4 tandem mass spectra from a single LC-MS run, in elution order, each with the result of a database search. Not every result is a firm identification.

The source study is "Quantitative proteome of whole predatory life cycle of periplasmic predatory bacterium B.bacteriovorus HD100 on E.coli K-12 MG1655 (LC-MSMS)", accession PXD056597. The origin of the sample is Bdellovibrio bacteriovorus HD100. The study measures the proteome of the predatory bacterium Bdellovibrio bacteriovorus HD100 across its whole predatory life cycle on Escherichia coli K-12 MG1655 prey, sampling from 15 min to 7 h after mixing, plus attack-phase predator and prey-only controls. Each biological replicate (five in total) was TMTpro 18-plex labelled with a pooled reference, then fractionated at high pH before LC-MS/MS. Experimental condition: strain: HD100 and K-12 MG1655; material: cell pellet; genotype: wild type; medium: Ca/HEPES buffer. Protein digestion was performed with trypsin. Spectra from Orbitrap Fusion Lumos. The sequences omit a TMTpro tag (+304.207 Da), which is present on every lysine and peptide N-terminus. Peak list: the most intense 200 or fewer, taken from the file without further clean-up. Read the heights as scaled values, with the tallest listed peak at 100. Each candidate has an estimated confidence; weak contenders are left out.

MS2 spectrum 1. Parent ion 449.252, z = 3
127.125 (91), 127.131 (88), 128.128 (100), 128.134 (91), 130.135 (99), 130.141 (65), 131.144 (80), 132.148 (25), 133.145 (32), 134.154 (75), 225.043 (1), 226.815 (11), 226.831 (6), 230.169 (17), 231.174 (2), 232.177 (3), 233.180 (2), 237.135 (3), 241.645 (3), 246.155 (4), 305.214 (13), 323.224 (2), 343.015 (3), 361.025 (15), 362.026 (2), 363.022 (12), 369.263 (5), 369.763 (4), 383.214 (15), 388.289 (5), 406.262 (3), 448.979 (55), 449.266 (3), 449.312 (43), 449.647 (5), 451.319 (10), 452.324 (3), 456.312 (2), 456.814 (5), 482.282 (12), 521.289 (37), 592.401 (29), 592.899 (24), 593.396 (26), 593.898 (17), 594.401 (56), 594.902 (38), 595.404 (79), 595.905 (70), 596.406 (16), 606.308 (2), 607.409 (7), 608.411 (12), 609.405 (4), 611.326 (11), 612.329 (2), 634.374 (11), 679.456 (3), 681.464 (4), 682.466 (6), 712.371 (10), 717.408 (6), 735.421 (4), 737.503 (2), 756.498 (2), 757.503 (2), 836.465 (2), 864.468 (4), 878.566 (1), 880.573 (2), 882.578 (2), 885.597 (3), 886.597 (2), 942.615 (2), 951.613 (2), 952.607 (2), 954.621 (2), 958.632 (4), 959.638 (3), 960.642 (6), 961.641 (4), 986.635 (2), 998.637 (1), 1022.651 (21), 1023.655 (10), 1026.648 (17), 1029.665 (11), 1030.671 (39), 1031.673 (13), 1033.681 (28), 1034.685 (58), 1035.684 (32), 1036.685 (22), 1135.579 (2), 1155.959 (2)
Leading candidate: TDLTEVHAR 99%
Calculated mass: 1344.7322 Da
Residues whose order the peaks leave open: A8-R9
Annotation: 127.125 -> reporter, 127.131 -> reporter, 128.128 -> reporter, 128.134 -> reporter, 130.135 -> reporter, 130.141 -> reporter, 131.144 -> reporter, 132.148 -> reporter, 133.145 -> reporter, 134.154 -> reporter, 241.645 -> y4^2, 246.155 -> y2, 305.214 -> cleaved tag, 383.214 -> y3, 406.262 -> b1, 482.282 -> y4, 521.289 -> b2, 611.326 -> y5, 612.329 -> y5 iso1, 634.374 -> b3, 712.371 -> y6, 717.408 -> b4-18, 735.421 -> b4, 836.465 -> a5, 864.468 -> b5

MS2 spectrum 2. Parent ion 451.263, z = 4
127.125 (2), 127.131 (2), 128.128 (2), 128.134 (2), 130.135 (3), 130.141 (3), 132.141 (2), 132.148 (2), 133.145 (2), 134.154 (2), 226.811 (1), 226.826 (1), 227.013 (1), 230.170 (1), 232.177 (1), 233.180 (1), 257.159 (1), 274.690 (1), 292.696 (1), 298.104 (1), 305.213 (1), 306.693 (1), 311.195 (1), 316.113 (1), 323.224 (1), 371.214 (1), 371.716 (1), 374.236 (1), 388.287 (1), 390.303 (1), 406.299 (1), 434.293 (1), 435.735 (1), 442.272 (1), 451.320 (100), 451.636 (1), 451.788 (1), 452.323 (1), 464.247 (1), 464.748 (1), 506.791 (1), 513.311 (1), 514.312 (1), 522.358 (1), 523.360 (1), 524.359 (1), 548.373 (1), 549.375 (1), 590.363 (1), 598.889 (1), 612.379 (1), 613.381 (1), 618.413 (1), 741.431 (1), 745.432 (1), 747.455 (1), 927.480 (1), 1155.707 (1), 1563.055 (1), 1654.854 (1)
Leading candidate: HAVEEGLVDPK 99%
Calculated mass: 1801.0231 Da
Residues whose order the peaks leave open: L7-D9, P10-K11
Annotation: 127.125 -> reporter, 127.131 -> reporter, 128.128 -> reporter, 128.134 -> reporter, 130.135 -> reporter, 130.141 -> reporter, 132.141 -> reporter, 132.148 -> reporter, 133.145 -> reporter, 134.154 -> reporter, 257.159 -> b2^2, 274.690 -> y2^2, 298.104 -> int. EEG-18, 305.213 -> cleaved tag, 306.693 -> b3^2, 316.113 -> int. EEG, 371.214 -> b4^2, 371.716 -> b4^2 iso1, 434.293 -> y1-17, 435.735 -> b5^2, 442.272 -> b1, 464.247 -> b6^2, 464.748 -> b6^2 iso1, 513.311 -> b2, 514.312 -> b2 iso1, 548.373 -> y2, 549.375 -> y2 iso1, 612.379 -> b3, 613.381 -> b3 iso1, 927.480 -> b6

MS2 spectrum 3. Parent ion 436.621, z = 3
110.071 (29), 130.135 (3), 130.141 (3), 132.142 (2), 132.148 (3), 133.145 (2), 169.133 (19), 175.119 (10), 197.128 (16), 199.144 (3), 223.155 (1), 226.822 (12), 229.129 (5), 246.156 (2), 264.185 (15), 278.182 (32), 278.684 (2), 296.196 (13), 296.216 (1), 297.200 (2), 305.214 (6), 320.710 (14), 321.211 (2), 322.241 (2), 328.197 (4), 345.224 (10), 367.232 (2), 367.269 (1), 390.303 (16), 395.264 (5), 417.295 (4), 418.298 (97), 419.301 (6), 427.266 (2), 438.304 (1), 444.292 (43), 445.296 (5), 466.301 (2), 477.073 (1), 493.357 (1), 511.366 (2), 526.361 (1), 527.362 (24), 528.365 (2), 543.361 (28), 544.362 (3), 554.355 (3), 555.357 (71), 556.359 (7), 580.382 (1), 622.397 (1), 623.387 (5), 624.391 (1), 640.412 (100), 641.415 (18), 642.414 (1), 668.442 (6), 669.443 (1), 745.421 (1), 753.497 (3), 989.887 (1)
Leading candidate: LHIPVVVAR 99%
Calculated mass: 1306.8410 Da
Residues whose order the peaks leave open: none
Annotation: 110.071 -> H immonium, 130.135 -> reporter, 130.141 -> reporter, 132.142 -> reporter, 132.148 -> reporter, 133.145 -> reporter, 169.133 -> int. PV-28, 175.119 -> y1, 197.128 -> int. PV, 199.144 -> int. VV, 229.129 -> y2-17, 246.156 -> y2, 278.182 -> b2^2, 278.684 -> b2^2 iso1, 296.196 -> int. PVV, 297.200 -> int. PVV iso1, 305.214 -> cleaved tag, 320.710 -> y6^2, 321.211 -> y6^2 iso1, 328.197 -> y3-17, 345.224 -> y3, 390.303 -> a1, 395.264 -> int. PVVV, 418.298 -> b1, 419.301 -> b1 iso1, 427.266 -> y4-17, 444.292 -> y4, 445.296 -> y4 iso1, 466.301 -> int. PVVVA, 527.362 -> a2, 528.365 -> a2 iso1, 543.361 -> y5, 544.362 -> y5 iso1, 555.357 -> b2, 556.359 -> b2 iso1, 623.387 -> y6-17, 624.391 -> y6-17 iso1, 640.412 -> y6, 641.415 -> y6 iso1, 642.414 -> y6 iso2, 668.442 -> b3, 669.443 -> b3 iso1, 753.497 -> y7

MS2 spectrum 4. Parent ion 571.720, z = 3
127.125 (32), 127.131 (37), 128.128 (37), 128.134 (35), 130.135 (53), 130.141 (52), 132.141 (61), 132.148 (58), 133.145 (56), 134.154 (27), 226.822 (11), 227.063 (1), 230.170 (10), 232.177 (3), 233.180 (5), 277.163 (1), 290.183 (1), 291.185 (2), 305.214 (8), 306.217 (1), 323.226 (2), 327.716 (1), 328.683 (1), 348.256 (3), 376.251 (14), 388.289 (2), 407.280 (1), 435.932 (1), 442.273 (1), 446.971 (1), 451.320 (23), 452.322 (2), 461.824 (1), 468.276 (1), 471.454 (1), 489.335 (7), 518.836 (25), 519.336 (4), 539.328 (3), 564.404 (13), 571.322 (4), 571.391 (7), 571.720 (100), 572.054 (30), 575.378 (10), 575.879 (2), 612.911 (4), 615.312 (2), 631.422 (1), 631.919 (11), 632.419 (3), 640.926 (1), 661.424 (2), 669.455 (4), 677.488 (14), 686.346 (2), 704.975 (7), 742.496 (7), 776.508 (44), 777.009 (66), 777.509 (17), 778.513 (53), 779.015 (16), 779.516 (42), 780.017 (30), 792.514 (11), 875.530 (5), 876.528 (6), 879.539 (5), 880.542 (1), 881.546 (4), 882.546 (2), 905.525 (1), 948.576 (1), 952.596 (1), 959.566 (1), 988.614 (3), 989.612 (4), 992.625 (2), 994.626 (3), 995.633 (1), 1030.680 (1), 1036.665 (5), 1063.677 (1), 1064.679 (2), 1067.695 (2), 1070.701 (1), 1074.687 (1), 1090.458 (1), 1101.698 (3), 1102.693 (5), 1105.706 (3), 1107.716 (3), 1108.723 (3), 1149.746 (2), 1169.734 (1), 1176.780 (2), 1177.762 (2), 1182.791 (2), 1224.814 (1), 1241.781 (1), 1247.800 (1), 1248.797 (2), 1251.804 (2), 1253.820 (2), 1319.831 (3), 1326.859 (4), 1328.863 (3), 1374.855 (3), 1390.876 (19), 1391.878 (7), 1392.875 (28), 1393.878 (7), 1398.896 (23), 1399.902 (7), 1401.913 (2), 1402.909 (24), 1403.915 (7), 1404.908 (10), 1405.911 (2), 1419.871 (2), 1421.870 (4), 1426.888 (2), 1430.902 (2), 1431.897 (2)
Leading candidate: AIKDIIK 60%; or ALKDILK 35%
The I/L forms fit the peaks equally well.
Annotation (first sequence): 127.125 -> reporter, 127.131 -> reporter, 128.128 -> reporter, 128.134 -> reporter, 130.135 -> reporter, 130.141 -> reporter, 132.141 -> reporter, 132.148 -> reporter, 133.145 -> reporter, 134.154 -> reporter, 305.214 -> cleaved tag, 306.217 -> cleaved tag iso1, 348.256 -> a1, 376.251 -> b1, 451.320 -> y1, 452.322 -> y1 iso1, 489.335 -> b2, 518.836 -> b4^2, 519.336 -> b4^2 iso1, 564.404 -> y2, 571.720 -> prec^3, 572.054 -> prec^3 iso1, 575.378 -> b5^2, 575.879 -> b5^2 iso1, 612.911 -> y5^2, 631.919 -> b6^2, 632.419 -> b6^2 iso1, 661.424 -> int. IKD, 669.455 -> y6^2, 677.488 -> y3, 792.514 -> y4, 1036.665 -> b4, 1149.746 -> b5, 1224.814 -> y5